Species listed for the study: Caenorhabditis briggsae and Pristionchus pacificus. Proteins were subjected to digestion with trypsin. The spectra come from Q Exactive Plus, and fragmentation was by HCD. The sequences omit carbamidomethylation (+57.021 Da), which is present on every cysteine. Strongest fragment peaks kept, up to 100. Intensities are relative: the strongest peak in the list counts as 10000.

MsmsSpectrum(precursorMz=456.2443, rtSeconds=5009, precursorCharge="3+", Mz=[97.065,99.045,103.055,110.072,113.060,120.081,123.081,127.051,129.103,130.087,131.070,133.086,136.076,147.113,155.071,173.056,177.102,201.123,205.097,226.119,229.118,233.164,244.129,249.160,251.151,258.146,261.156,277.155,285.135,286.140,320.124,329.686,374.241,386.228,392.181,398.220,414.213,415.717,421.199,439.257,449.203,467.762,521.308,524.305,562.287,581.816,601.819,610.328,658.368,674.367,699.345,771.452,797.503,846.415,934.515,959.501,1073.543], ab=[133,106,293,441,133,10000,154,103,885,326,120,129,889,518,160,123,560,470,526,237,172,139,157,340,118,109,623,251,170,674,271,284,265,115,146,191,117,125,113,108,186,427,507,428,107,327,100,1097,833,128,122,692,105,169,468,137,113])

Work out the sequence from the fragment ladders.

The 3+ precursor at m/z 456.2443 corresponds to a neutral mass of 1365.711 Da.

Reading from the C-terminal end, the y series starts at water plus a proton (19.018):
y1 147.113: +128.095 = K
y2 261.156: +114.043 = N
y3 374.241: +113.085 = L/I
y4 521.308: +147.067 = F
y5 658.368: +137.060 = H
y6 771.452: +113.084 = L/I
y7 934.515: +163.063 = Y
MH+ minus the last y ion: 432.20 = residues left unassigned

Series: b; read from: N-terminus; start: a proton (1.007):
b2 205.097: +204.090 = maybe F + G; order not shown
b3 320.124: +115.027 = D
b ion 846.415: +526.291 = residues left unassigned

The complement of y 934.515 lies 113.09 from b 320.124: L/I

Together the steps give [204.090]DLYLHFLNK, with each open stretch written as its mass. Each L may be isoleucine.

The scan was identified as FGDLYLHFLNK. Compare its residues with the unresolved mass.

FG accounts for the 204.090 gap (calc. 204.090).
The peptide's calculated mass is 1365.708 Da.

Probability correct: 99%
Peak assignments:
- 120.08: immonium F
- 610.33: y10^2
- 136.08: immonium Y
- 129.10: y1-H2O
- 658.37: y5
- 771.45: y6
- 286.14: internal-GDL
- 261.16: y2
- 177.10: a2
- 205.10: b2
- 147.11: y1
- 521.31: y4
- 201.12: internal-DL-CO
- 934.52: y7
- 110.07: immonium H
- 524.31: y8^2
- 467.76: y7^2
- 249.16: internal-LY-CO
- 581.82: y9^2
- 130.09: y1-NH3
- 329.69: y5^2
- 320.12: b3
- 374.24: y3
- 277.16: internal-LY
- 398.22: internal-LHF
- 449.20: internal-GDLY
- 229.12: internal-DL
- 285.14: internal-HF
- 846.42: b7
- 244.13: y2-NH3
- 392.18: internal-DLY
- 173.06: internal-GD
- 251.15: internal-LH
- 414.21: internal-YLH
- 386.23: y6^2
- 601.82: y10-NH3^2